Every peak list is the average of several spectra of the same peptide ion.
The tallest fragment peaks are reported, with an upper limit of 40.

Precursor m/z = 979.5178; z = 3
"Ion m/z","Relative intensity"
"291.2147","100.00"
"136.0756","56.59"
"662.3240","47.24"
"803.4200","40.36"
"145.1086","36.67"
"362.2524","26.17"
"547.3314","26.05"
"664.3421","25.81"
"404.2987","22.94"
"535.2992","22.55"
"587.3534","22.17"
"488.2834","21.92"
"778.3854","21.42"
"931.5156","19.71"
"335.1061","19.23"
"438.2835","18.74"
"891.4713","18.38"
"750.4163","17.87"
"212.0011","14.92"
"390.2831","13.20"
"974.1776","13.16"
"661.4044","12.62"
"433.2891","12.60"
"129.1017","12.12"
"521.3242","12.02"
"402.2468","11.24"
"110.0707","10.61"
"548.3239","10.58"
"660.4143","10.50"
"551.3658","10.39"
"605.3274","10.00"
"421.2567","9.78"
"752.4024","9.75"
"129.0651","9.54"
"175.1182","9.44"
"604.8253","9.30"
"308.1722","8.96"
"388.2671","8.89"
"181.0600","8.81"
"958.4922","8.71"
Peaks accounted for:
mz,ion
291.21,y_1
362.25,y_2
433.29,y_3
547.33,y_4
660.41,y_5
752.40,y_12(2+)
308.17,b_1
421.26,b_2
535.30,b_3
664.34,b_4
778.39,b_5
891.47,b_6
958.49,y_16-NH3(2+)
136.08,imm. Y
145.11,tag ion
Ranked matches: {"(itraq4)-YINENLIVNTDELGRDC(cam)LINAAK(itraq4)": "high"}
Elemental formula: C121[13C]6H210N34[15N]2O41S | Calculated monoisotopic mass: 2935.5317 Da | Intensity explained: 49%

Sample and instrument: The sample was prepared from Plasmodium falciparum. Fragmentation mode: HCD.